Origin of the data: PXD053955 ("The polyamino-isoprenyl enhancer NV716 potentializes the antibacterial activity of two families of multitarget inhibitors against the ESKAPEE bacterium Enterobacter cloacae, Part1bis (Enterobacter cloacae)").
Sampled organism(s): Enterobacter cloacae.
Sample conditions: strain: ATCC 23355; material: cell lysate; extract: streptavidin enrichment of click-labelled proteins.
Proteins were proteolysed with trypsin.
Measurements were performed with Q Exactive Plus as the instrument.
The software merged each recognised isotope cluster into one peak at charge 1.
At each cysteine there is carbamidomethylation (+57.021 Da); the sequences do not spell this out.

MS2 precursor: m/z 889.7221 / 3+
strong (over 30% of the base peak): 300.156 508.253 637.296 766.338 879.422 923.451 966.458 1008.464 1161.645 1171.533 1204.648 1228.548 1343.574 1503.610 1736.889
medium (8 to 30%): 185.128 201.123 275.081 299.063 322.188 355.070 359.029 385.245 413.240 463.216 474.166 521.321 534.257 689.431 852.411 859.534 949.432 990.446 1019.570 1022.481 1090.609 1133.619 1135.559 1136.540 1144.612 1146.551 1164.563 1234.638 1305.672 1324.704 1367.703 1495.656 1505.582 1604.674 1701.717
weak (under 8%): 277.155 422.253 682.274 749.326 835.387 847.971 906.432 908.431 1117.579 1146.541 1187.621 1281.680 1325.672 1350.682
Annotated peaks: 322.188 [y2], 508.253 [y4], 637.296 [y5], 766.338 [y6], 879.422 [y7], 1008.464 [y8], 1171.533 [y9], 1228.548 [y10], 1343.574 [y11], 1503.610 [y12], 1604.674 [y13], 1701.717 [y14], 422.253 [b3], 521.321 [b4], 852.411 [b7], 966.458 [b8], 1164.563 [b10], 990.446 [y8-H2O], 835.387 [b7-NH3], 949.432 [b8-NH3], 1146.551 [b10-H2O], 463.216 [internal GYEI], 474.166 [internal PTCD]
Top candidate: K[Carbamyl]LHVCGNNPTCDGYEIEEGEFR
Est. probability: 0.90
Also possible: none found
PTMs: carbamylation on K1
Theoretical neutral mass: 2666.1490 Da
Bonds covered: 15 of 21
From protein: DNA topoisomerase 1 (topA, A0ABD0BXG8)
Organism: Enterobacter cloacae
Order not fixed by the main ion series: K1-H3, C5-N7, G19-E20, F21-R22